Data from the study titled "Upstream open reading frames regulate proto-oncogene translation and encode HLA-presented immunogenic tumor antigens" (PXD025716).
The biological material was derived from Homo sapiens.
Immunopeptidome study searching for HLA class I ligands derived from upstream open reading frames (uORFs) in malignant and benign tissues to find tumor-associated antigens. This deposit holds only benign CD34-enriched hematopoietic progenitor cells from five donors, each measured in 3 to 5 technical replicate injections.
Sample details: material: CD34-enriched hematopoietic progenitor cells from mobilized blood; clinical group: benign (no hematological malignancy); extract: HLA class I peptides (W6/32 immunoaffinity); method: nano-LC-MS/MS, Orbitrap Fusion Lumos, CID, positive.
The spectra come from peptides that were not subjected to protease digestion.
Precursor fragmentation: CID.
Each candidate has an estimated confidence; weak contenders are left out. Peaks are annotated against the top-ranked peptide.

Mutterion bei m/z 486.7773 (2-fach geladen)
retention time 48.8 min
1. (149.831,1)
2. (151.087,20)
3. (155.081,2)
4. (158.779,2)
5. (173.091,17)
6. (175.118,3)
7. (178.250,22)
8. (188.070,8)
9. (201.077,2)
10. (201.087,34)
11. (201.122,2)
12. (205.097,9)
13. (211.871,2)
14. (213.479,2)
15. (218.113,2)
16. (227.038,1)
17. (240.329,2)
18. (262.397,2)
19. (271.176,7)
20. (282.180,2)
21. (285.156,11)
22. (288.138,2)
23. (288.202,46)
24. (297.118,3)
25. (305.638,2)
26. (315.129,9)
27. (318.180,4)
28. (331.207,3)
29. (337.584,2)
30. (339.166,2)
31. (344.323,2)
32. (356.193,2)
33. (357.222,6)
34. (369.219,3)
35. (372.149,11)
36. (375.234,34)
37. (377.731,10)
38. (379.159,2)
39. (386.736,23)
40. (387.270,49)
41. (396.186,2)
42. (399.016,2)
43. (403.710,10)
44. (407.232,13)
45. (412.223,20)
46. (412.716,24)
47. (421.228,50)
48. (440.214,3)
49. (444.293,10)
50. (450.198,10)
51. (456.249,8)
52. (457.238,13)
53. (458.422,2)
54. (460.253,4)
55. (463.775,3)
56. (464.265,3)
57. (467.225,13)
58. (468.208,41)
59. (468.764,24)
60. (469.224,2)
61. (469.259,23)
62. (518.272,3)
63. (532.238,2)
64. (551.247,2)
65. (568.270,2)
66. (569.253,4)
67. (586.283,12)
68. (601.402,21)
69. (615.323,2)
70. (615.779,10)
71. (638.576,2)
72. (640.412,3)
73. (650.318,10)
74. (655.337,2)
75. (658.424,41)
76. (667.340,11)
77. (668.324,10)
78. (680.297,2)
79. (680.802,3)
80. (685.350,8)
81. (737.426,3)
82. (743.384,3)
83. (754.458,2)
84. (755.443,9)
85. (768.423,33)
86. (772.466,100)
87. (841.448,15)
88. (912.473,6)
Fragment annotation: a2 at 173.091, b2 at 201.087, int TV at 201.122, y2-NH3 at 271.176, int NGL at 285.156, y2 at 288.202, b3-H2O at 297.118, b3 at 315.129, int TVR at 357.222, b4 at 372.149, y7-H2O(2+) at 377.731, y7(2+) at 386.736, y3 at 387.270, b8-H2O(2+) at 412.223, b8-NH3(2+) at 412.716, b8(2+) at 421.228, b5-H2O at 467.225, b5-NH3 at 468.208, b6-H2O at 568.270, b6-NH3 at 569.253, b6 at 586.283, y5 at 601.402, y6-H2O at 640.412, y6 at 658.424, b7-H2O at 667.340, b7-NH3 at 668.324, b7 at 685.350, y7-H2O at 754.458, y7-NH3 at 755.443, y7 at 772.466, b8 at 841.448
First choice: AENGLTVRL [99%]
Mods: none; Molecular formula: C41H73N13O14; Monoisotopic mass: 971.5400 Da; Bonds covered: 6 of 8; Source protein: General transcription factor 3C polypeptide 1 (GTF3C1, Q12789); Location: 1148-1156; Species: Homo sapiens; Neutral mass: 971.540 Da